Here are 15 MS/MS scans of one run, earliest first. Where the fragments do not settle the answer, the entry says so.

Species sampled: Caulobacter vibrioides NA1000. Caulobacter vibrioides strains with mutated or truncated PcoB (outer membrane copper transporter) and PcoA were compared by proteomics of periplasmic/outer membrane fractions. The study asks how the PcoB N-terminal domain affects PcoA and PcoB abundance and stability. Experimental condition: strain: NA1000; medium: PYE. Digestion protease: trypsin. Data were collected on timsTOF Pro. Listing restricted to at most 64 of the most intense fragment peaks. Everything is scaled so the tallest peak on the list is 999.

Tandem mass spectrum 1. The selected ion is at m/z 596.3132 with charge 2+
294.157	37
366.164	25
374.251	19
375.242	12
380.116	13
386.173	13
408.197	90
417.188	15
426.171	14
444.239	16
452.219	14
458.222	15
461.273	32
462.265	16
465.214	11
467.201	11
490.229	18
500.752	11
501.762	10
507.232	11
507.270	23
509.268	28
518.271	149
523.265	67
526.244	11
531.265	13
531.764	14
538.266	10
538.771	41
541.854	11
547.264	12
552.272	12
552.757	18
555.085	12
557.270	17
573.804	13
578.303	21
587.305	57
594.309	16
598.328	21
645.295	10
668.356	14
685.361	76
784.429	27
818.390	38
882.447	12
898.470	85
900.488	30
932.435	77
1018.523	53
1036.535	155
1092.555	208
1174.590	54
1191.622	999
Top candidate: VGHNVSHSNIK - 99%
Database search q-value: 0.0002; Cleavage: one end was not made by the enzyme
Matched peaks: 294.157 is b_3; 408.197 is b_4; 426.171 is SHSN internal; 444.239 is y_4-NH3; 461.273 is y_4; 507.270 is b_5; 509.268 is y_9-H2O^2+; 518.271 is y_9^2+; 523.265 is b_10^2+; 538.266 is y_10-NH3^2+; 587.305 is prec-H2O^2+; 594.309 is b_6; 598.328 is y_5; 685.361 is y_6; 784.429 is y_7; 818.390 is b_8; 898.470 is y_8; 932.435 is b_9; 1018.523 is y_9-NH3; 1092.555 is y_10; 1191.622 is prec

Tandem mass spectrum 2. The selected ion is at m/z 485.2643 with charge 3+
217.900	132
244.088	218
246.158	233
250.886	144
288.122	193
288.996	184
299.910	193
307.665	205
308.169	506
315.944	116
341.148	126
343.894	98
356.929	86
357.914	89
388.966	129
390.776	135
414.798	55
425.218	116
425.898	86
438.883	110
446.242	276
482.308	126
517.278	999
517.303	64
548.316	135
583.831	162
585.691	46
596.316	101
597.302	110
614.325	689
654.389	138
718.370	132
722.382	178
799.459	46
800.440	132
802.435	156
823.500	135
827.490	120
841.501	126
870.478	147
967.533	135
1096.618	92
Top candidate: ADTAKPAGKPAAEAR - 99%
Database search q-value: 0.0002; Cleavage: one end was not made by the enzyme
Matched peaks: 246.158 is y_2; 288.122 is b_3; 307.665 is y_6^2+; 341.148 is b_4-H2O; 446.242 is y_4; 517.278 is y_5; 548.316 is y_11^2+; 583.831 is y_12^2+; 596.316 is y_6-H2O; 597.302 is y_6-NH3; 614.325 is y_6; 870.478 is y_9; 967.533 is y_10

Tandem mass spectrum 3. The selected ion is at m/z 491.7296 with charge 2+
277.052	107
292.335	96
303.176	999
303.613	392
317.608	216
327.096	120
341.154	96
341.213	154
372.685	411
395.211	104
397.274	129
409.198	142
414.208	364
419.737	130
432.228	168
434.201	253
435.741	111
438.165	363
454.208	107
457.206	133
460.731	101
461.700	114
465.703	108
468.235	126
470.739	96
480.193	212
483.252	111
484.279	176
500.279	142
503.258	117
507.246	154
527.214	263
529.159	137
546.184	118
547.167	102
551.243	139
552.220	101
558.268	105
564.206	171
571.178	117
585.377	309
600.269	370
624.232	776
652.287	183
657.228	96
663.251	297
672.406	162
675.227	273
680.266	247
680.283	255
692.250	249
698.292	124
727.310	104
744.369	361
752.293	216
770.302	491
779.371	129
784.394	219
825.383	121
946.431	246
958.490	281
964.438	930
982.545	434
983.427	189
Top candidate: VIENAEGAR with an aluminium ion in place of three protons (+23.958 Da); the site is not settled - 90%
Matched peaks: 303.176 is y_3; 414.208 is y_4-H2O; 432.228 is y_4; 503.258 is y_5; 551.243 is b_5; 600.269 is y_6-NH3; 652.287 is a_6; 663.251 is b_6-NH3; 680.283 is b_6; 752.293 is y_7-H2O; 770.302 is y_7

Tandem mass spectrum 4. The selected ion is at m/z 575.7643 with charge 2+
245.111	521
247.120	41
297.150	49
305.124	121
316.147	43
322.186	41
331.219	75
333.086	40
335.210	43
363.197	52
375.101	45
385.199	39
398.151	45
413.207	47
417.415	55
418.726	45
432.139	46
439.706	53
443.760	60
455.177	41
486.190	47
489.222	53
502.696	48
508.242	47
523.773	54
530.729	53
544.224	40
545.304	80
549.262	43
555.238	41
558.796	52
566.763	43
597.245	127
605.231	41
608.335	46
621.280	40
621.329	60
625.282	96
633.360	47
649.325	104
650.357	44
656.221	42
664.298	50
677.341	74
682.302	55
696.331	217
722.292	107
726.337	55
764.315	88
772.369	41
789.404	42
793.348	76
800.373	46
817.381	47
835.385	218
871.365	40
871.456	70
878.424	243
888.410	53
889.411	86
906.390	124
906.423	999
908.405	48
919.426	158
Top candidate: KYDEIDAAPE - 30%
Matched peaks: 245.111 is y_2; 316.147 is y_3; 566.763 is prec-H2O^2+; 621.329 is a_5; 649.325 is b_5; 726.337 is y_7-H2O; 817.381 is b_7-H2O; 835.385 is b_7; 878.424 is a_8; 888.410 is b_8-H2O; 889.411 is b_8-NH3; 906.423 is b_8

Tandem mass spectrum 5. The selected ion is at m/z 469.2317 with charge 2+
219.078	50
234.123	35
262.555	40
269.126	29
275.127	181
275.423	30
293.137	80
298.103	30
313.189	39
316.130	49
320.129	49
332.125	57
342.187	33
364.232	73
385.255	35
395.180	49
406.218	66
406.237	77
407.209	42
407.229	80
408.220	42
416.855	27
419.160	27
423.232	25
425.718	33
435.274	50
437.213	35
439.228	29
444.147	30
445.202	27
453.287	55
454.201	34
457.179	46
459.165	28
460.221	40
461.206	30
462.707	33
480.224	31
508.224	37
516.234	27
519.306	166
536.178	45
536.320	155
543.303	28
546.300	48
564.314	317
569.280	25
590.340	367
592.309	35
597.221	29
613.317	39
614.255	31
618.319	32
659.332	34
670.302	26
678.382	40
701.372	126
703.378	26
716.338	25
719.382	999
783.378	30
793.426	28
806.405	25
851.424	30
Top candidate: SMEALIHH - 99%
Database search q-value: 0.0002; Cleavage: one end was not made by the enzyme
Matched peaks: 219.078 is b_2; 275.127 is y_2-H2O; 293.137 is y_2; 320.129 is a_3; 332.125 is MEA internal; 364.232 is LIH internal; 406.218 is y_3; 419.160 is b_4; 425.718 is y_7^2+; 435.274 is ALIH internal; 460.221 is prec-H2O^2+; 519.306 is y_4; 590.340 is y_5; 701.372 is y_6-H2O; 719.382 is y_6

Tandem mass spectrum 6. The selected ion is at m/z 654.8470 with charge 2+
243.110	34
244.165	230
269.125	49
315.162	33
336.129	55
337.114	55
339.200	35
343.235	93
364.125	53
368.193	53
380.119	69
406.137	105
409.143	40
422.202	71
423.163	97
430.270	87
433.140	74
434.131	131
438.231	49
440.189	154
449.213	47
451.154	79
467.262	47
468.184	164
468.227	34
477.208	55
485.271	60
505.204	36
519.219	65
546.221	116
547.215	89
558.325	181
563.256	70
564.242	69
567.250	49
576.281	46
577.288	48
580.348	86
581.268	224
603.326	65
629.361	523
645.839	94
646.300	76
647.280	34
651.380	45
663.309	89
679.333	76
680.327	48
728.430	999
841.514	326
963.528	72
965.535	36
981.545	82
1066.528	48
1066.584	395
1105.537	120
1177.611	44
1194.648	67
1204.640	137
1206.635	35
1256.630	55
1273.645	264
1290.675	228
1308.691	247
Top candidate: NQN[Ammonia-loss]GAIVAQSVPK - 70%
Matched peaks: 243.110 is b_2; 244.165 is y_2; 343.235 is y_3; 380.119 is b_4-NH3; 430.270 is y_4; 440.189 is a_5; 451.154 is b_5-NH3; 468.184 is b_5; 558.325 is y_5; 563.256 is b_6-H2O; 564.242 is b_6-NH3; 581.268 is b_6; 629.361 is y_6; 645.839 is prec-H2O^2+; 663.309 is b_7-NH3; 728.430 is y_7; 841.514 is y_8; 1066.584 is y_11; 1177.611 is y_12-NH3; 1194.648 is y_12; 1308.691 is prec

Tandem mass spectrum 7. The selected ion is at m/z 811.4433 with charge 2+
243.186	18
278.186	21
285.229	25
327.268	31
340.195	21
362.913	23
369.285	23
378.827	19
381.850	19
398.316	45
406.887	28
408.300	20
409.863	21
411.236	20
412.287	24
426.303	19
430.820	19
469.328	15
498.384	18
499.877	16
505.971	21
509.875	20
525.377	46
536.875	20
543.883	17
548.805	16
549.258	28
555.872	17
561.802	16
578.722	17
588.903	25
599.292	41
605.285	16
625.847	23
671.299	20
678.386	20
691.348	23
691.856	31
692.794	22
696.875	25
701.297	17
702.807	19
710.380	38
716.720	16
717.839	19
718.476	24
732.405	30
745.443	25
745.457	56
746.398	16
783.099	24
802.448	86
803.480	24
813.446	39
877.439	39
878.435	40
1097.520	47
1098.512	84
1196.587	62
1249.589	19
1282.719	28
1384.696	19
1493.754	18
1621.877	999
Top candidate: KIAIVGYGSQGHAHAL - 80%
Matched peaks: 285.229 is a_3; 340.195 is y_3; 398.316 is a_4; 408.300 is b_4-H2O; 411.236 is y_4; 426.303 is b_4; 525.377 is b_5; 549.258 is y_11^2+; 710.380 is b_14^2+; 745.457 is b_7; 802.448 is prec-H2O^2+; 877.439 is y_9; 878.435 is y_9 isotope; 1097.520 is y_11; 1196.587 is y_12; 1621.877 is prec

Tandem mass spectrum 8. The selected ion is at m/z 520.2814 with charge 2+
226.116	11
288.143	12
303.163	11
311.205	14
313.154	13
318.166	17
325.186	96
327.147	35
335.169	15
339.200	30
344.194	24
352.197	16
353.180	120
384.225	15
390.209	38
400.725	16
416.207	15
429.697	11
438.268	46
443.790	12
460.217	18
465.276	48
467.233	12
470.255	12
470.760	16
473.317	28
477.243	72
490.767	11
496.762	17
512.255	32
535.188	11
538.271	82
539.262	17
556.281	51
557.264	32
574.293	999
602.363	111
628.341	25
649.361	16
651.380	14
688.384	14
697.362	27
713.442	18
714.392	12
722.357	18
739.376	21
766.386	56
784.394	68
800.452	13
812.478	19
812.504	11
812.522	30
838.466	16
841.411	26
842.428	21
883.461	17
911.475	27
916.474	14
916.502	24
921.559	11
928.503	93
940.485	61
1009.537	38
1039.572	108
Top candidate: GVVN[Ammonia-loss]LPSGTGR - 75%
Matched peaks: 325.186 is a_4; 335.169 is b_4-H2O; 344.194 is y_7^2+; 353.180 is b_4; 390.209 is y_4; 460.217 is y_5-NH3; 477.243 is y_5; 556.281 is y_6-H2O; 557.264 is y_6-NH3; 574.293 is y_6; 766.386 is y_8-H2O; 784.394 is y_8; 883.461 is y_9

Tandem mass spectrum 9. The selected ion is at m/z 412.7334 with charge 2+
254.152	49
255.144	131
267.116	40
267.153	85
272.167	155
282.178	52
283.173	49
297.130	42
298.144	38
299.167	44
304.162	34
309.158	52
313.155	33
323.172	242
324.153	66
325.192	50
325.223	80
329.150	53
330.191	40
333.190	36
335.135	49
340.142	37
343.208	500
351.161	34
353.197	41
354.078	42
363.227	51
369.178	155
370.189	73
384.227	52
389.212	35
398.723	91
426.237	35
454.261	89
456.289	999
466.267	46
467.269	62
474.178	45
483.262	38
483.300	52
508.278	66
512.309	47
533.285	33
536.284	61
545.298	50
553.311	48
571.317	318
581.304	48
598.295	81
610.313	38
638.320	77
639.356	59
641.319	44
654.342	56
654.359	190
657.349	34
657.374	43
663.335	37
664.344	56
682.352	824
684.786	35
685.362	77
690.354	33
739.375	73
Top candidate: GLT[Dehydrated]DLAPR - 65%; GLTD[Dehydrated]LAPR - 20%
Matched peaks (first sequence): 254.152 is b_3; 255.144 is y_2-NH3; 272.167 is y_2; 343.208 is y_3; 351.161 is b_4-H2O; 369.178 is b_4; 384.227 is y_7^2+; 456.289 is y_4; 553.311 is y_5-H2O; 571.317 is y_5; 654.359 is y_6

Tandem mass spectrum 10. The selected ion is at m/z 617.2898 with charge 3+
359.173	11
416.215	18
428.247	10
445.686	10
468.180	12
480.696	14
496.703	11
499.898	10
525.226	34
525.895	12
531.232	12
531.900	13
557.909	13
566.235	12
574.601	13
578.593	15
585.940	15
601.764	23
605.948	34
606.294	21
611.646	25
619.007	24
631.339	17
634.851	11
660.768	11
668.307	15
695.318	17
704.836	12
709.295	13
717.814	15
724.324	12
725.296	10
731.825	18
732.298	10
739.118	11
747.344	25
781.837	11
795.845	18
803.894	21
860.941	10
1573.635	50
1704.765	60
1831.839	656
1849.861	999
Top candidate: QDISPQQAEALNEQLK and a calcium ion in place of two protons (+37.947 Da), position not fixed by the fragments - 40%
Matched peaks: 631.339 is y_5; 695.318 is y_12-NH3^2+; 747.344 is y_13^2+; 803.894 is y_14^2+; 1573.635 is b_14-NH3; 1704.765 is y_15-NH3; 1849.861 is prec

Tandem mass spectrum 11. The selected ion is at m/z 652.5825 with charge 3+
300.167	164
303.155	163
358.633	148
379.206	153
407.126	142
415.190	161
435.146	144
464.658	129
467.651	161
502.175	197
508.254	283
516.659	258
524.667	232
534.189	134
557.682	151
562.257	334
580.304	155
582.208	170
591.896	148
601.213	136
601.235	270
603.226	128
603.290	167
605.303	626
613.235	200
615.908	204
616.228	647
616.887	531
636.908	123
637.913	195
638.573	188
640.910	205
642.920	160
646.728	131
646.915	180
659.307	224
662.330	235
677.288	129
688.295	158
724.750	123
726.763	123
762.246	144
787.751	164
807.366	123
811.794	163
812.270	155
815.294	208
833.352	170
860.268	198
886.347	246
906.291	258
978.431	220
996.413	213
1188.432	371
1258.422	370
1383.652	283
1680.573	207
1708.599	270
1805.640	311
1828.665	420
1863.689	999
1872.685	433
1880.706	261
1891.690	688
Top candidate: GKNDFDGFNTDSPEFGR with an iron(III) ion in place of three protons (+52.911 Da); the site is not settled - 90%
Matched peaks: 300.167 is b_3; 303.155 is y_5^2+; 379.206 is y_3; 415.190 is b_4; 467.651 is b_8^2+; 508.254 is y_4; 524.667 is b_9^2+; 562.257 is b_5; 605.303 is y_5; 646.915 is prec-NH3^3+; 724.750 is b_13^2+; 807.366 is y_7; 1880.706 is y_16-H2O

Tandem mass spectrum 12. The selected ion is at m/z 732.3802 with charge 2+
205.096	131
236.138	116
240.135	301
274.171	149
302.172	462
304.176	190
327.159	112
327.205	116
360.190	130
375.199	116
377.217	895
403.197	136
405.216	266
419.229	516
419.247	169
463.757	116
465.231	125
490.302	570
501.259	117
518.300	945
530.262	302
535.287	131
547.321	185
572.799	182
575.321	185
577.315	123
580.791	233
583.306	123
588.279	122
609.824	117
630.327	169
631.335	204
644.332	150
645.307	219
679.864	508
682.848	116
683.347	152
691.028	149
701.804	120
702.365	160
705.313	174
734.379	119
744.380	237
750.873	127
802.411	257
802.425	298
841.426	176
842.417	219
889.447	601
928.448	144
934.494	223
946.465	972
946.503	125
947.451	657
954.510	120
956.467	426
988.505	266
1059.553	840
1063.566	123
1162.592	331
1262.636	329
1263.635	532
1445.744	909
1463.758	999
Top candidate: VTGFLGSGSKPMPVS - 99%
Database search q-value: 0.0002; Cleavage: one end was not made by the enzyme
Matched peaks: 205.096 is GF internal; 240.135 is b_3-H2O; 302.172 is y_3; 360.190 is SGSK internal; 377.217 is a_4; 405.216 is b_4; 419.229 is TGFL internal; 465.231 is y_10-NH3^2+; 490.302 is a_5; 518.300 is b_5; 530.262 is y_5; 547.321 is a_6; 572.799 is b_12-H2O^2+; 575.321 is b_6; 630.327 is b_13^2+; 644.332 is b_7-H2O; 679.864 is b_14^2+; 682.848 is y_14^2+; 683.347 is y_14^2+ isotope; 802.411 is y_8; 889.447 is y_9; 928.448 is y_10-H2O; 934.494 is b_10; 946.465 is y_10; 1059.553 is y_11; 1162.592 is b_12; 1263.635 is y_13; 1463.758 is prec

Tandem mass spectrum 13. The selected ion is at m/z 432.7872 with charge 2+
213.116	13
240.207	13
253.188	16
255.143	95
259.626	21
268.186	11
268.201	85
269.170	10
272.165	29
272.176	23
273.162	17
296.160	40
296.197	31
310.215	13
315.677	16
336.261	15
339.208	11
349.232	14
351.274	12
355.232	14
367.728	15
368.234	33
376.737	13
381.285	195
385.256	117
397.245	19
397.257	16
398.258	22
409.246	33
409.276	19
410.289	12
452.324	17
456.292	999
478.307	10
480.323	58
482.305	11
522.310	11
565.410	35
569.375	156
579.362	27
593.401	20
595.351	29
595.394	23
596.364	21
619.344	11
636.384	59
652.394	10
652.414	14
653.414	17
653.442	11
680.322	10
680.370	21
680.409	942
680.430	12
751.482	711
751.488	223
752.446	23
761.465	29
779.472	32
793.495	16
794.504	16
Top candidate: LVT[Dehydrated]IALPR - 85%
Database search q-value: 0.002
Matched peaks: 255.143 is y_2-NH3; 268.201 is a_3; 296.197 is b_3; 367.728 is y_7-NH3^2+; 385.256 is y_3; 456.292 is y_4; 565.410 is a_6; 569.375 is y_5; 593.401 is b_6; 652.414 is y_6; 751.482 is y_7

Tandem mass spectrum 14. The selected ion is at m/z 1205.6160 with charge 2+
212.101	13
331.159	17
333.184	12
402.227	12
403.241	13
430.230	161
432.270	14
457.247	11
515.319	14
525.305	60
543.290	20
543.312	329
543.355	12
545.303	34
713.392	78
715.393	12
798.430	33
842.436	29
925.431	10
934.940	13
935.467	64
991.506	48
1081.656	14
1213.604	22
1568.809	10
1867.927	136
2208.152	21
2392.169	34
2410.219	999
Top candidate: TTQVIPGTPATMVAEAEPAPATTR - 90%
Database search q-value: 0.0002
Matched peaks: 331.159 is b_3; 430.230 is b_4; 515.319 is a_5; 525.305 is b_5-H2O; 543.312 is b_5; 545.303 is y_5; 713.392 is y_7; 798.430 is b_8; 842.436 is y_8; 1568.809 is b_16; 1867.927 is y_19; 2208.152 is y_22; 2410.219 is prec

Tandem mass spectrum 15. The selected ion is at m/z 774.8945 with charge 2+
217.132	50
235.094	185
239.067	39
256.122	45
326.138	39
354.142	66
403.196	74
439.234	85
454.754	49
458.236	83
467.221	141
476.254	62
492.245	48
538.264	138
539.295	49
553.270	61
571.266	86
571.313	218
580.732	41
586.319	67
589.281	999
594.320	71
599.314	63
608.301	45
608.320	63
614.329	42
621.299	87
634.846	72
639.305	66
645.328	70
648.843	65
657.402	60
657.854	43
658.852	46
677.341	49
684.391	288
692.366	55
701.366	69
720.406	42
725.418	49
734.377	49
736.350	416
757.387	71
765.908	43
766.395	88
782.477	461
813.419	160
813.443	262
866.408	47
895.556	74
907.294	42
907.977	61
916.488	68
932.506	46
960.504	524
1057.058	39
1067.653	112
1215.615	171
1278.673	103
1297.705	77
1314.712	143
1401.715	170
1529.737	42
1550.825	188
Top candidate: AKEELLEFPGTVSE - 99%
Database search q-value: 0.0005; Cleavage: one end was not made by the enzyme
Matched peaks: 235.094 is y_2; 403.196 is FPGT internal; 571.266 is y_6-H2O; 571.313 is b_5; 589.281 is y_6; 599.314 is b_11-H2O^2+; 608.320 is b_11^2+; 648.843 is b_12-H2O^2+; 657.854 is b_12^2+; 684.391 is b_6; 692.366 is b_13-H2O^2+; 701.366 is b_13^2+; 736.350 is y_7; 766.395 is prec-NH3^2+; 813.443 is b_7; 932.506 is a_8; 960.504 is b_8; 1215.615 is b_11; 1314.712 is b_12; 1401.715 is b_13